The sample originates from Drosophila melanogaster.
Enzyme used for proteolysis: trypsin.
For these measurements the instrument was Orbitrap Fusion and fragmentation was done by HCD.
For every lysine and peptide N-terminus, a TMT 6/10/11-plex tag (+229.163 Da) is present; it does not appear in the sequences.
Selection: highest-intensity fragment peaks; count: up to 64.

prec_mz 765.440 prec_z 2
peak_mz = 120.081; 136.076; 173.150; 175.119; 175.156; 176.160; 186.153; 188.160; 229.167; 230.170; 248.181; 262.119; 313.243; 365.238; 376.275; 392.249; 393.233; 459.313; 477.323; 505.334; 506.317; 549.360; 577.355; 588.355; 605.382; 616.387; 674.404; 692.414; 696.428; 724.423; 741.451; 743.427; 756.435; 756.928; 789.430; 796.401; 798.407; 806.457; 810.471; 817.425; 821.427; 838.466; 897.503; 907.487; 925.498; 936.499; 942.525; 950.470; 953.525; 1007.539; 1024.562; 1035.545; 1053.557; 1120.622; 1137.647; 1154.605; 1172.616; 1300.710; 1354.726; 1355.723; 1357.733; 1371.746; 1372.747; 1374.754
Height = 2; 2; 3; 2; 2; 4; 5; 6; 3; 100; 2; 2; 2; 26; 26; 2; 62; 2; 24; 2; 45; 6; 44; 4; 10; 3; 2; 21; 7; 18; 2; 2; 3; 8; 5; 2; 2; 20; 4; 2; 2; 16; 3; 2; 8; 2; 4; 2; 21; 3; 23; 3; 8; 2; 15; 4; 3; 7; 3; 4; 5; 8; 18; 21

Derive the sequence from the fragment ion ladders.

Taking the precursor at m/z 765.440 with its charge of 2+, we get a neutral mass of 1528.865 Da.

The y series is read from the C-terminus and starts from water plus a proton (19.018):
y1 376.275: +357.257 = K(+229.16)
y2 477.323: +101.048 = T
y3 605.382: +128.059 = Q
y4 692.414: +87.032 = S
y5 806.457: +114.043 = N
y6 953.525: +147.068 = F
y7 1024.562: +71.037 = A
y8 1137.647: +113.085 = L/I
Between the last y ion and the whole peptide (MH+): 392.23 = Y with the terminal +229.16

b series, N-terminal end first, starting from the mass of a proton (1.007):
b1 393.233: +392.226 = Y with the terminal +229.16
b2 506.317: +113.084 = L/I
b3 577.355: +71.038 = A
b4 724.423: +147.068 = F
b5 838.466: +114.043 = N
b6 925.498: +87.032 = S
b7 1053.557: +128.059 = Q
b8 1154.605: +101.048 = T
From the last b ion to the whole peptide (MH+, less water): 357.26 = K(+229.16)

The spectrum is assigned to YLAFNSQTK, calculated mass 1528.866 Da. Telling L from I takes more than these masses.

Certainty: 0.99
Peak annotations:
230.17,cleaved tag
393.23,b1
506.32,b2
577.36,b3
376.28,y1
365.24,a1
477.32,y2
1024.56,y7
692.41,y4
953.53,y6
806.46,y5
724.42,b4
838.47,b5
1137.65,y8
605.38,y3
925.50,b6
1053.56,b7
756.93,p-NH3^2
696.43,a4
549.36,a3
789.43,y5-NH3
810.47,a5
588.36,y3-NH3
1154.61,b8
897.50,a6
756.44,p-H2O^2
1007.54,y7-NH3
1035.55,b7-H2O
674.40,y4-H2O
120.08,imm. F
262.12,internal FN
936.50,y6-NH3
907.49,b6-H2O
459.31,y2-H2O
1120.62,y8-NH3
136.08,imm. Y